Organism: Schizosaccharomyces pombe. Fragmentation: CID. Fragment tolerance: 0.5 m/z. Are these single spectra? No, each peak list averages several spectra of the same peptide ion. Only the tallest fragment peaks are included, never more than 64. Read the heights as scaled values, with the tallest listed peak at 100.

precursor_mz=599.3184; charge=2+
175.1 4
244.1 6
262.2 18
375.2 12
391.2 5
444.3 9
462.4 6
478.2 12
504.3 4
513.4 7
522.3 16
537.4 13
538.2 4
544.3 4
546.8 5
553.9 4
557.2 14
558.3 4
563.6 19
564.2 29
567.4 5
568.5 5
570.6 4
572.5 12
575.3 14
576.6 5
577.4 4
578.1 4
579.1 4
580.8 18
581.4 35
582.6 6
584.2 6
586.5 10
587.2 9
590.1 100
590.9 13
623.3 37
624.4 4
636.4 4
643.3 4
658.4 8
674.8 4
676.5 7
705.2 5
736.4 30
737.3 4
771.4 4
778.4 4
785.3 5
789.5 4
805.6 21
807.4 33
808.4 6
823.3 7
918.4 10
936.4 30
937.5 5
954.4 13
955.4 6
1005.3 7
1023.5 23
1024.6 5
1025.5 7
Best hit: TAAFALTM[Oxidation]LSR
Estimated confidence: 99%
Not ruled out: none
Chemical formula: C52H88N14O16S | Protein: ATP-dependent RNA helicase dbp5 (dbp5, Q09747) | Residues: 167-177 | Protein's organism: Schizosaccharomyces pombe | Order not shown by the fragments: T1-A2
What each peak is: y(1) at 175.1, y(2) at 262.2, y(3) at 375.2, b(4) at 391.2, b(5)-H2O at 444.3, y(8) 2+ at 478.2, y(9) 2+ at 513.4, y(4) at 522.3, b(6)-H2O at 557.2, b(6)-H2O M+1 at 558.3, b(6) at 575.3, precursor-H2O 2+ at 590.1, y(5) at 623.3, y(5) M+1 at 624.4, b(7)-H2O at 658.4, y(6) at 736.4, y(6) M+1 at 737.3, y(7)-H2O at 789.5, y(7) at 807.4, y(7) M+1 at 808.4, b(8) at 823.3, b(9)-H2O at 918.4, b(9) at 936.4, y(8) at 954.4, y(8) M+1 at 955.4, b(10) at 1023.5, b(10) M+1 at 1024.6, y(9) at 1025.5